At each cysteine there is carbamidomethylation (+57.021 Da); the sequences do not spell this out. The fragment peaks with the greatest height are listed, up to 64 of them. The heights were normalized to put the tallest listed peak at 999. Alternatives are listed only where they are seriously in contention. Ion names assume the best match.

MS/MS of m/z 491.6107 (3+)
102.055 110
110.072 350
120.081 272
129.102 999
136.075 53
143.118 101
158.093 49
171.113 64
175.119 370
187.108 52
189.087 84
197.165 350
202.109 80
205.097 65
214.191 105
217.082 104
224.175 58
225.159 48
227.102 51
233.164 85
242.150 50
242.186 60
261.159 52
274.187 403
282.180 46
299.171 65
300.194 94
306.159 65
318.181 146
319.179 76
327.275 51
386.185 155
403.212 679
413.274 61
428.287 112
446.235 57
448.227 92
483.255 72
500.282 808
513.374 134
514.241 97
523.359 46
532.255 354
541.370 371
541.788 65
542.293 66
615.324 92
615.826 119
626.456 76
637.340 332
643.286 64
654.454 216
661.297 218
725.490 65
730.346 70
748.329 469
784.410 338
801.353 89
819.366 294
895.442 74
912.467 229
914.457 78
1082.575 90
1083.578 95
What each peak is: y1 at 175.119; y2 at 306.159; y3 at 403.212; y3++ at 202.109; y4 at 532.255; y5 at 661.297; y6 at 748.329; y7 at 819.366; b2 at 242.186; b4 at 428.287; b5 at 541.370; b6 at 654.454; b7 at 725.490; y1-NH3 at 158.093; y3-NH3 at 386.185; y4-H2O at 514.241; y5-H2O at 643.286; y7-H2O at 801.353; b2-H2O at 224.175; b2-NH3 at 225.159; b5-H2O at 523.359; a2 at 214.191; a5 at 513.374; a6 at 626.456; ISV-H2O internal at 282.180; ISV internal at 300.194; ISVL internal at 413.274; imm E at 102.055
Match: KISVLLASEEPMR
ID confidence: confident
Modifications: none
Formula: C64H113N17O20S
Calculated monoisotopic mass: 1471.8069 Da
Error: +2.3 ppm
Bond coverage: 10 of 12
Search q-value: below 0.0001
Protein match: DNA polymerase I (polA, A0AAX1K1A8)
Protein's organism: Streptococcus mutans
Precursor neutral mass: 1471.810 Da

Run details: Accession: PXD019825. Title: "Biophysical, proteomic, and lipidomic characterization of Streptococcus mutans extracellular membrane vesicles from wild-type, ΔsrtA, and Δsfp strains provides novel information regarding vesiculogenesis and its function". Sample origin: Streptococcus mutans serotype C. Sample conditions: material: cytoplasmic membrane; medium: Terleckyj defined medium; genotype: wild type. Peptides were produced with trypsin as the protease. Which instrument? Q Exactive HF.